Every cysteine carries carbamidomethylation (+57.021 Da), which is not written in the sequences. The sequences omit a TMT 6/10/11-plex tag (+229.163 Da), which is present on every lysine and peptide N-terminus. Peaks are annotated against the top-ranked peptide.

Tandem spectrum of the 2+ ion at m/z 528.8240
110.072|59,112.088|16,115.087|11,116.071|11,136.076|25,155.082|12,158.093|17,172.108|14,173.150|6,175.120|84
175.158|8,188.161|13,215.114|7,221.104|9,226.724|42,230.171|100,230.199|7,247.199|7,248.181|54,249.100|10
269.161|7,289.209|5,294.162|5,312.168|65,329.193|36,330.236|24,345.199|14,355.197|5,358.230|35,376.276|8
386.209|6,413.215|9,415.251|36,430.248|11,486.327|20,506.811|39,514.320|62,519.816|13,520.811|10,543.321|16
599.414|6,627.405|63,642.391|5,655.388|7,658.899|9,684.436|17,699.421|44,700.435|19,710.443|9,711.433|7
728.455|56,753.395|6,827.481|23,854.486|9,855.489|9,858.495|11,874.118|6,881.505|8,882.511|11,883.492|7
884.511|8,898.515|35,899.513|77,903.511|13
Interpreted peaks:
  112.088 imm(R-NH3)
  155.082 internal PG
  158.093 y1-NH3+
  175.120 y1+
  215.114 y2-NH3+
  230.171 whole tag
  312.168 y3-NH3+
  329.193 y3+
  330.236 a1+
  358.230 b1+
  413.215 y4-NH3+
  415.251 b2+
  430.248 y4+
  486.327 a3+
  514.320 b3+
  519.816 precursor-H2O++
  543.321 y5+
  599.414 a4+
  627.405 b4+
  642.391 y6+
  699.421 y7+
  700.435 y7+ 13C
  710.443 b5-H2O+
  711.433 b5-NH3+
  728.455 b5+
  882.511 b7+
Sequence: QGVLTPGR
Chance of being right: 90%
Matched intensity: 56%
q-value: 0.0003
Residues the ladder does not order: P6-G7

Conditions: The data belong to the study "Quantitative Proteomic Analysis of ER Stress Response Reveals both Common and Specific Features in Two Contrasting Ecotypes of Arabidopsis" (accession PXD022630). The sample derives from Arabidopsis thaliana. Recorded for this sample: material: whole seedlings. For digestion, trypsin was used. Measured on Q Exactive (HCD).